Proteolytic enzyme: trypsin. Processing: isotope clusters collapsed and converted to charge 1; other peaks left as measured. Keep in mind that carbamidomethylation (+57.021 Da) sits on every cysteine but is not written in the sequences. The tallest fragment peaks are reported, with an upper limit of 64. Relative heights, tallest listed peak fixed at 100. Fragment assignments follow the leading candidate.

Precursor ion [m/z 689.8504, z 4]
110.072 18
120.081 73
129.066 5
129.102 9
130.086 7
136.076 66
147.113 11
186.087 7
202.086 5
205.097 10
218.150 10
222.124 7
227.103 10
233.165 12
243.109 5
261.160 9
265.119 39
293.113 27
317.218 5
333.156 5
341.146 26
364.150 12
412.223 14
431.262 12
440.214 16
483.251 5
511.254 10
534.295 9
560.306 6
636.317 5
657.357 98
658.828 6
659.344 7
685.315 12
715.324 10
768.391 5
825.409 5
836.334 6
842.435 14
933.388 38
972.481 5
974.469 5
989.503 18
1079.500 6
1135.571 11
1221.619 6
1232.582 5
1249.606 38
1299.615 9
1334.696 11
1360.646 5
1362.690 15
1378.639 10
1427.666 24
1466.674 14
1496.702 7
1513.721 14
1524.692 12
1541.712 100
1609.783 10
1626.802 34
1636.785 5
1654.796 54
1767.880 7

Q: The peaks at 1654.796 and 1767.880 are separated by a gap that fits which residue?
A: That is a gap of 113.084, so it matches leucine or isoleucine (L/I) (residue mass 113.084).

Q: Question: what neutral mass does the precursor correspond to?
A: Result 2755.372 Da; calc: (m/z − 1.00728) × 4.

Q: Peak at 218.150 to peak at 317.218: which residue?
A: The match is valine (V): gap 99.068, residue mass 99.068.

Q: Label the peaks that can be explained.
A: {"imm H": 110.072, "imm F": 120.081, "y1-H2O": 129.102, "y1-NH3": 130.086, "imm Y": 136.076, "y1": 147.113, "internal GQ": 186.087, "internal FG": 205.097, "y2": 218.150, "internal PE": 227.103, "internal LF-CO": 233.165, "internal QN": 243.109, "internal LF": 261.160, "a2": 265.119, "b2": 293.113, "y3": 317.218, "internal FGQ": 333.156, "internal PEN": 341.146, "b3": 364.150, "y4": 431.262, "internal PENV": 440.214, "internal PENVA": 511.254, "y5": 560.306, "y6": 657.357, "y7-NH3": 768.391, "y8-NH3": 825.409, "y8": 842.435, "y9-NH3": 972.481, "b8": 974.469, "y9": 989.503, "b11": 1299.615, "b12": 1427.666, "a13": 1513.721, "b13-NH3": 1524.692, "b13": 1541.712, "a14": 1626.802, "b14-H2O": 1636.785, "b14": 1654.796, "b15": 1767.880}

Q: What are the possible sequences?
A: {"YEAVNHLFTSHQNIIFGQPENVAK": 0.99}

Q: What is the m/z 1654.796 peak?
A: Assignment for m/z 1654.796: b14, i.e. the first 14 residues (YEAVNHLFTSHQNI), charge 1+.